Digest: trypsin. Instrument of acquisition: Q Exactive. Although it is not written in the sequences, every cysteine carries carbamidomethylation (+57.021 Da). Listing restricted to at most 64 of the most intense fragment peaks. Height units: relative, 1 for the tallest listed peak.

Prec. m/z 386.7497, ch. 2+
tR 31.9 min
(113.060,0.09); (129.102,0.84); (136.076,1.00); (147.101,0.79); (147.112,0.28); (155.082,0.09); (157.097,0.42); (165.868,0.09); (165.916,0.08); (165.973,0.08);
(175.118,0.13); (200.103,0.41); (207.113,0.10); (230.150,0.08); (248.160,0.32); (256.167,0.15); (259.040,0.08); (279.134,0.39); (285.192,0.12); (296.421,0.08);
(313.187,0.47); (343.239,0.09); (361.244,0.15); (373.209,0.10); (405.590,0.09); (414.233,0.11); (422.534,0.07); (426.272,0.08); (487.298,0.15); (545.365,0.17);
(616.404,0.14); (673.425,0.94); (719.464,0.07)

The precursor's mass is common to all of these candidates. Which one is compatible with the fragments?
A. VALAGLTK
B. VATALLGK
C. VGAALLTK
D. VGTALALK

(C)

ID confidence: confident
Assignments: y1 +K at 147.112 | y2 +T at 248.160 | y3 +L at 361.244 | y5 +AL at 545.365 | y6 +A at 616.404 | y7 +G at 673.425 | b2 +VG at 157.097 | y2-H2O at 230.150 | a2 at 129.102 | int(GAA) at 200.103 | int(AAL) at 256.167 | int(GAAL) at 313.187